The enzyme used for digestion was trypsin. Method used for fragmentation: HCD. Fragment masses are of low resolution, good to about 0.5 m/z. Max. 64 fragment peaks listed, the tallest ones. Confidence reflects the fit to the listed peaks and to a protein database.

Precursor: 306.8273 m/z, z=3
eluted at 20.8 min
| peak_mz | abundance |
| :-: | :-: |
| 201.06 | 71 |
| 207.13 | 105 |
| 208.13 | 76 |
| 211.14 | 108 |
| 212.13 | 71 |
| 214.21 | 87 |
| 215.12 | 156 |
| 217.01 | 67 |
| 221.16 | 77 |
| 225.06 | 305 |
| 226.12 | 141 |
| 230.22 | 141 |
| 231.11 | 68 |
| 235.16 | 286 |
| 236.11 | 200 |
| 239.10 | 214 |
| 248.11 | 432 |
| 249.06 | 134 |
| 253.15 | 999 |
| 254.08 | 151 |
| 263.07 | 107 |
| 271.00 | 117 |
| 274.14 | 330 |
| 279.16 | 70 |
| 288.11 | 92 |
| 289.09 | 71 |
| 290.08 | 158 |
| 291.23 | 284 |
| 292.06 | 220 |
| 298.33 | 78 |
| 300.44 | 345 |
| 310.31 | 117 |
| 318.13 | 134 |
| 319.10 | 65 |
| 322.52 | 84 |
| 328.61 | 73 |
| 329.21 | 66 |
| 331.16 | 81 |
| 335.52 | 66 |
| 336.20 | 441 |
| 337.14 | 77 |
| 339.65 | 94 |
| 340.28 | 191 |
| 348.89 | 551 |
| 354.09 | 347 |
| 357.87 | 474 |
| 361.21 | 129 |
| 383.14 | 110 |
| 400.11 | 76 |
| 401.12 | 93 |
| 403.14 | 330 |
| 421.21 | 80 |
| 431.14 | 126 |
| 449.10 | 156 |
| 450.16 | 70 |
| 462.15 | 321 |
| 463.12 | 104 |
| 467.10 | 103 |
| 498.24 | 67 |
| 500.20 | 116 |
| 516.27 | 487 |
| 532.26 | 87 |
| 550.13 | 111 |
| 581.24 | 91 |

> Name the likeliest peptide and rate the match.
  GFDHTLTK - near certain

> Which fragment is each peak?
248.11: y2 | 300.44: y5^2 | 336.20: b6^2 | 357.87: y6^2 | 361.21: y3 | 431.14: y7^2 | 462.15: y4 | 463.12: y4 M+1

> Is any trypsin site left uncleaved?
No.